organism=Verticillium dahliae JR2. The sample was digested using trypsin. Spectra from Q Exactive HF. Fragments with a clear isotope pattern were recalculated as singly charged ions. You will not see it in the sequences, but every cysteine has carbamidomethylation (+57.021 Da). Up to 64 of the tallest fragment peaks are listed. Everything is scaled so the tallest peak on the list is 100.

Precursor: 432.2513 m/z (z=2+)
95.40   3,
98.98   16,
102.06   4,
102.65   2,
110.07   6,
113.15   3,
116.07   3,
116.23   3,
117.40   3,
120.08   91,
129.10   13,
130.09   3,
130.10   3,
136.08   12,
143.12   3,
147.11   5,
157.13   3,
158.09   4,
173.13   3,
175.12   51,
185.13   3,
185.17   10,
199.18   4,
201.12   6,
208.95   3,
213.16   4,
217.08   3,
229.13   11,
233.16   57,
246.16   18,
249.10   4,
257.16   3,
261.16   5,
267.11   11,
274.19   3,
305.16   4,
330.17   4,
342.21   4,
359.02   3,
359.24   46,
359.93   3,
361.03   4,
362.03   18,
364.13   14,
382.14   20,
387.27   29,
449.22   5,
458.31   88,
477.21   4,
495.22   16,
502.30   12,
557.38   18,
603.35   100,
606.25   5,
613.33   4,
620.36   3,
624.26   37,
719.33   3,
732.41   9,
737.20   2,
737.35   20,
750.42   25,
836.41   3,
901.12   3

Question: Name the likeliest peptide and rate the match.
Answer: LFTDLVR
Certainty: secure

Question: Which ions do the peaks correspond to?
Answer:
175.12: y1
274.19: y2
387.27: y3
502.30: y4
603.35: y5
750.42: y6
261.16: b2
158.09: y1-NH3
257.16: y2-NH3
732.41: y6-H2O
233.16: a2
185.17: int LV-CO
213.16: int LV
217.08: int TD
330.17: int TDL
120.08: imm. F

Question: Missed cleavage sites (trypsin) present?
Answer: No.

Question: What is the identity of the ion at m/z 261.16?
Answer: The annotation at m/z 261.16 is b2, which stands for the first 2 residues (LF), charge 1+.

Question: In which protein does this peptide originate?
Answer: Uncharacterized protein (VDGE_05761, A0A444S7N8), residues 583 to 589; number of other genes with the same peptide: 1.